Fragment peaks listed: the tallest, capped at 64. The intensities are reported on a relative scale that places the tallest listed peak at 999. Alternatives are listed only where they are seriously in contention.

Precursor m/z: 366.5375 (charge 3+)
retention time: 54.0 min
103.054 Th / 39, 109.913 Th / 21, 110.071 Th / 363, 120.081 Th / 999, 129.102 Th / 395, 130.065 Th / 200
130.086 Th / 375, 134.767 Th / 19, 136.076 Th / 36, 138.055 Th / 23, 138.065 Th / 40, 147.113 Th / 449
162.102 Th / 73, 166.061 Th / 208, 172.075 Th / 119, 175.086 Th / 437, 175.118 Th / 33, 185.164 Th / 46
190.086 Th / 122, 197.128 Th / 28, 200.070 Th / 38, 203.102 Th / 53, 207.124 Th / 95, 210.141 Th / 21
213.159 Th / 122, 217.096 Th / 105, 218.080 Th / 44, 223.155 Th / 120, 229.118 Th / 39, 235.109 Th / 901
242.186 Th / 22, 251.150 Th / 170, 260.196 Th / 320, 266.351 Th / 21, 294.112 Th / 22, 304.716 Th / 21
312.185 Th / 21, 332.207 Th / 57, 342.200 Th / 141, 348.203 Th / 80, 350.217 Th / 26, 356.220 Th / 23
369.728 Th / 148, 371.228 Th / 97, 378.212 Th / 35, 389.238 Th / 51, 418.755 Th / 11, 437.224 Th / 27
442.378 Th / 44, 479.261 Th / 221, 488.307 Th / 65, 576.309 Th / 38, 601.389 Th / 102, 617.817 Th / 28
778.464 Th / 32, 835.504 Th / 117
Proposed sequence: DFPHLVEIK, probability 0.99
Bond coverage: 7 of 8 | From protein: DNA 3'-5' helicase (HMPREF9195_00411, A0AA87TFN7) | Location: 256-264 | Neutral mass: 1096.591 Da | Residues whose order the peaks leave open: D1-F2
Fragment assignments: y1 +K = 147.113; y2 +I = 260.196; y3 +E = 389.238; y4 +V = 488.307; y5 +L = 601.389; y6++ +H = 369.728; y7 +P = 835.504; y1-H2O = 129.102; y1-NH3 = 130.086; y2-H2O = 242.186; y3-H2O = 371.228; a2 = 235.109; internal LV-CO = 185.164; internal LV = 213.159; internal HL-CO = 223.155; internal VE = 229.118; internal HL = 251.150; internal LVE = 342.200; internal PHL = 348.203; internal HLV = 350.217; internal HLVE = 479.261; internal PHLVE = 576.309; immonium H = 110.071; immonium F = 120.081

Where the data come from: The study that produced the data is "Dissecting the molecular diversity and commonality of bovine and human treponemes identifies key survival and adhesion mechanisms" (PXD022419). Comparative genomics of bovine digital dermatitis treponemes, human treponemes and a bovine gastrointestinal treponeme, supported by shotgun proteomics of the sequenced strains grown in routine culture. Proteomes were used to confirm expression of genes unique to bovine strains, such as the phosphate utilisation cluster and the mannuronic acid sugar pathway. Recorded for this sample: material: cell pellet. Peptides were generated by digestion with trypsin. MS/MS acquired on Q Exactive.